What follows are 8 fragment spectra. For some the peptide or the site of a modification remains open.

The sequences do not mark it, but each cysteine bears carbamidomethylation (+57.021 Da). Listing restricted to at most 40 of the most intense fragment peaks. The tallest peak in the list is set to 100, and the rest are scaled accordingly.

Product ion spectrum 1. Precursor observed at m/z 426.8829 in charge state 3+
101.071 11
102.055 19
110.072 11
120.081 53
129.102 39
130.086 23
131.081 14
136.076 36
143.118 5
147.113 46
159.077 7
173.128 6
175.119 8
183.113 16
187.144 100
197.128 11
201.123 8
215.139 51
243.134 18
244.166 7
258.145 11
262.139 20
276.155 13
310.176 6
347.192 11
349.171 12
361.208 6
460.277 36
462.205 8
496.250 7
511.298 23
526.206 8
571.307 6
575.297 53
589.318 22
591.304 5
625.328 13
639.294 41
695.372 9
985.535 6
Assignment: unassigned

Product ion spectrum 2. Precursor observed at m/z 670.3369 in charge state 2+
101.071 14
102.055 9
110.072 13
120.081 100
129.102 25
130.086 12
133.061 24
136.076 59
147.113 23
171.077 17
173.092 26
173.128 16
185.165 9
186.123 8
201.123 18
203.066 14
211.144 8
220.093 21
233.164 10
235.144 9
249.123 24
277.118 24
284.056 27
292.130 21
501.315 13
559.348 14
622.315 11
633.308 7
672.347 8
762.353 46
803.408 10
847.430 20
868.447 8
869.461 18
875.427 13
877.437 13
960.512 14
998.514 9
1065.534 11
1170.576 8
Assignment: no reliable match

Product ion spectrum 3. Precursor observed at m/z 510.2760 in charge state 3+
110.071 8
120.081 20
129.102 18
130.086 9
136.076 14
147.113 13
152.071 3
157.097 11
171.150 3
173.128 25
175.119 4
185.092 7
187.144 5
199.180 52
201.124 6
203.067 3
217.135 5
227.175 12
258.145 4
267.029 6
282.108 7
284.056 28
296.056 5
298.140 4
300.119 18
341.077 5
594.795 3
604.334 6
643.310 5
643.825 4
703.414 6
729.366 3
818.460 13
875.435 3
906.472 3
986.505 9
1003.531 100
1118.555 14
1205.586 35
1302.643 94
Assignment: LLPSDPFERAQQK
Estimated probability: 98%
Share of listed intensity explained: 74% | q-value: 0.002 | Protein: Glutathione S-transferase omega (gsto2, A0AB32T4I1) | Species: Danio rerio
Fragment annotation: 120.081 (imm. F), 129.102 (y1-H2O), 130.086 (y1-NH3), 147.113 (y1), 157.097 (PS-CO internal), 185.092 (PS internal), 199.180 (a2), 203.067 (SD internal), 227.175 (b2), 258.145 (y2-NH3), 282.108 (PSD-H2O internal), 300.119 (PSD internal), 643.310 (y11-NH3++), 729.366 (PFERAQ internal), 906.472 (y7), 986.505 (y8-NH3), 1003.531 (y8), 1118.555 (y9), 1205.586 (y10), 1302.643 (y11)

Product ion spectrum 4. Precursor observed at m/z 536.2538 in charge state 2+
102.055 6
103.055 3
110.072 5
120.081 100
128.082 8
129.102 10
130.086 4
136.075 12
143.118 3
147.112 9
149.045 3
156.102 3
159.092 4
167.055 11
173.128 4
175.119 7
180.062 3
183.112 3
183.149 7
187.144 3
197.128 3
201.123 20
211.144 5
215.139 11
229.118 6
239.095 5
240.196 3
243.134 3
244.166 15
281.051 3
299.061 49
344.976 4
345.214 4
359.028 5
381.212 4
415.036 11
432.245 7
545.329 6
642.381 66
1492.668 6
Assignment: unknown

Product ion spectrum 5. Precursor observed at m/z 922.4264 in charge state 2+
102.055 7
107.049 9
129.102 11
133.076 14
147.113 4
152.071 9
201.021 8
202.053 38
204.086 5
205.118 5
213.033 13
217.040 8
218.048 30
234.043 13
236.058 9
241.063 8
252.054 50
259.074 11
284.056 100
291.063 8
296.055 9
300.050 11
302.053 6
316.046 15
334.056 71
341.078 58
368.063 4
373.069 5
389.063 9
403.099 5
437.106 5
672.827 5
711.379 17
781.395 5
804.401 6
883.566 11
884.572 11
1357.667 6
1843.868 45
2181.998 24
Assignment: no reliable match

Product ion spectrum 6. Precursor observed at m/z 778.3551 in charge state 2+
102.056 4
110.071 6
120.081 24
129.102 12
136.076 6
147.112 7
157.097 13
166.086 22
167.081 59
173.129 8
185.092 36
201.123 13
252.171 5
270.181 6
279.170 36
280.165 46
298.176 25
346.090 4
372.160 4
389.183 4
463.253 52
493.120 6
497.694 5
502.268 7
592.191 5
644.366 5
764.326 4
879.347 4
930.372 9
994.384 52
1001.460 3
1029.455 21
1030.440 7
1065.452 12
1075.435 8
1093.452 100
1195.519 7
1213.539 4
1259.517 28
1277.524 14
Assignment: no confident match

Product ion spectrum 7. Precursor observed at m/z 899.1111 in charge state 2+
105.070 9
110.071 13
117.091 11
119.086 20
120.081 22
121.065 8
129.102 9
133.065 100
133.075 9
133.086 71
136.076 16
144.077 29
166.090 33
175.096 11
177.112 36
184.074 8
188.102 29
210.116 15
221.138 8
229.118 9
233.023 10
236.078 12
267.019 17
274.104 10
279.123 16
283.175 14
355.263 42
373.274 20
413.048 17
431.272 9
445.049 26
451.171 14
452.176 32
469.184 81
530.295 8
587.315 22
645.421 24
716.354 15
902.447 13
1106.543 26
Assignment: unidentified

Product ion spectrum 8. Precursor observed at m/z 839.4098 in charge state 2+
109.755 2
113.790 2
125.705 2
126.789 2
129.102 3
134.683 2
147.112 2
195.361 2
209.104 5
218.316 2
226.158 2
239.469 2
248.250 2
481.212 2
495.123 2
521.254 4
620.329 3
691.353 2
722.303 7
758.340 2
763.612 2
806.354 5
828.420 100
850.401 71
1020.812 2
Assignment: unassigned

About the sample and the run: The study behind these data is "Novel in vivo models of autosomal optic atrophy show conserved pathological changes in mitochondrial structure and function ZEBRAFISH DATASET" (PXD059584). The specimen is from Danio rerio. Digestion enzyme: trypsin. The measurements were made on Q Exactive. The software merged each recognised isotope cluster into one peak at charge 1.